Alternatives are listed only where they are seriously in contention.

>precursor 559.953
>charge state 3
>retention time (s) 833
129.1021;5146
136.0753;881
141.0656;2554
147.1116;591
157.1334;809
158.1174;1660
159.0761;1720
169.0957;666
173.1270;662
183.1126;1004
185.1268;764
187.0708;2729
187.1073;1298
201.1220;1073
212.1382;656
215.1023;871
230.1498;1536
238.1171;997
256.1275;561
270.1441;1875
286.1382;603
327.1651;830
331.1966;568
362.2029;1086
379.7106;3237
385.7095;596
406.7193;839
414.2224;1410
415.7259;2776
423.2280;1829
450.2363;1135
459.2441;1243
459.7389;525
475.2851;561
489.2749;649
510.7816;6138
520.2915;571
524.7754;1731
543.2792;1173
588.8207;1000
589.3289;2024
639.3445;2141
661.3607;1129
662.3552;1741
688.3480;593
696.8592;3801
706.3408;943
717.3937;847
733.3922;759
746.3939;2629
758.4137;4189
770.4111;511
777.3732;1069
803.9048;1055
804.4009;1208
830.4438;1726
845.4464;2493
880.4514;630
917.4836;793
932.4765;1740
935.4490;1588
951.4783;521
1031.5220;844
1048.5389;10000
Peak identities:
ion	m/z
y9	1048.5389
y1-H2O	129.1021
y12²⁺	696.8592
b2	187.0708
y13²⁺	746.3939
y11²⁺	639.3445
y5	589.3289
y9²⁺	524.7754
a2	159.0761
y14²⁺ 13C	804.4009
y3	362.2029
y14²⁺	803.9048
y10²⁺	588.8207
Imm-Y	136.0753
y6	717.3937
y9-NH3	1031.5220
y7	880.4514
b3	286.1382
y12-NH3²⁺	688.3480
y1	147.1116
y4	475.2851
y8	951.4783
Peptide: ADVDTKPAYQNLSQK
Reliability: 99%
PTMs: none
Calculated mass: 1676.8370 Da
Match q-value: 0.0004
From protein: Biorientation of chromosomes in cell division protein 1-like 2 (BOD1L2, Q8IYS8)
Protein positions: 61-75
Observed mass: 1676.837 Da
Order not shown by the fragments: S13-Q14

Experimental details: The biological material was derived from Homo sapiens. Proteins were cut into peptides with trypsin. Instrument of acquisition: Orbitrap Fusion Lumos.